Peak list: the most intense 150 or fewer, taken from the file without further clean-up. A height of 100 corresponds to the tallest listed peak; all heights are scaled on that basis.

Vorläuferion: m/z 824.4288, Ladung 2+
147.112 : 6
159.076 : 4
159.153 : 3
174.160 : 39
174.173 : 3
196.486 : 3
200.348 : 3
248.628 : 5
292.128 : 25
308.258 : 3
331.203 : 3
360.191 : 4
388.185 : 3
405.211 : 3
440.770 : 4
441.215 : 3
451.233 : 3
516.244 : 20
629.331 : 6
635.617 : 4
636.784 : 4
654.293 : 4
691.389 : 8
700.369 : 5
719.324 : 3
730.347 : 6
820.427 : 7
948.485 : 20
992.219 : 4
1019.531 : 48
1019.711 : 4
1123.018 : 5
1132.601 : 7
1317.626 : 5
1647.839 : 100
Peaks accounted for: 147.112 -> y1 +K, 331.203 -> y3 +PS, 691.389 -> y6 +GFR, 820.427 -> y7 +E, 948.485 -> y8 +Q, 1019.531 -> y9 +A, 1132.601 -> y10 +L, 388.185 -> b3 +[-17.0265]-QLY, 516.244 -> b4 +Q, 629.331 -> b5 +L, 700.369 -> b6 +A, 360.191 -> a3, 1647.839 -> parent, 405.211 -> int(LYQ)
Hits:
#1 [-17.0265]-QLYQLAQEGFRPSK (0.99)
Calculated monoisotopic mass: 1646.8417 Da
Intensity explained: 64%
Cleavages seen: 8 of 13
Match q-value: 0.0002
From protein: phenylalanine--tRNA ligase (fars-1, Q9GYS8)
Neutral mass: 1646.843 Da

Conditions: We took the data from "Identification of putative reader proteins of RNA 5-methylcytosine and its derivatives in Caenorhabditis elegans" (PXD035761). The biological material was derived from Caenorhabditis elegans. The sample: material: whole worm lysate, RNA bait pulldown; time: gravid adult; medium: NGM plates with E. coli HB101. Protein cleavage by trypsin. Instrument: Q Exactive. Processing: isotope clusters collapsed and converted to charge 1; other peaks left as measured.